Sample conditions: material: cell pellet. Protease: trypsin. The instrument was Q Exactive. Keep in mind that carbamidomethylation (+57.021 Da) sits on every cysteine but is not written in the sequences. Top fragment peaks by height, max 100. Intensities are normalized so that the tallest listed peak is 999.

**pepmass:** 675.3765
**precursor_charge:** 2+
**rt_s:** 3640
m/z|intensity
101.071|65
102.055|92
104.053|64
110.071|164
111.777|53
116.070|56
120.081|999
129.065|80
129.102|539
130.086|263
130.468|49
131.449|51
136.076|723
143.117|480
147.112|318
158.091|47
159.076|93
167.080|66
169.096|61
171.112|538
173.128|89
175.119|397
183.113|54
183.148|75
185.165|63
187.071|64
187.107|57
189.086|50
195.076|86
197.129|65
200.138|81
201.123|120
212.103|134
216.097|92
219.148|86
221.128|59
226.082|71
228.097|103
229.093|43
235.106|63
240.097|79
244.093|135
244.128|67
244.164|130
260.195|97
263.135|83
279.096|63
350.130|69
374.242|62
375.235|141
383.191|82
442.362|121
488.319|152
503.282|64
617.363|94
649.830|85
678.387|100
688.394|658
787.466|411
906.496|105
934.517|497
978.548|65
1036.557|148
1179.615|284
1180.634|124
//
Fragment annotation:
175.119: y1
375.235: y3
488.319: y4
617.363: y5
688.394: y6
787.466: y7
934.517: y8
1179.615: y11
171.112: b2
158.091: y1-NH3
143.117: a2
159.076: int. AS
173.128: int. LS-CO
183.113: int. LS-H2O
201.123: int. LS
216.097: int. ASG
102.055: Imm-E
120.081: Imm-F
Sequence: VASGTFVAELSLR (confident, 99%)
Formula: C60H100N16O19; Monoisotopic mass: 1348.7351 Da; Precursor mass error: +2.5 ppm; Intensity explained: 50%; Cleavages seen: 8 of 12; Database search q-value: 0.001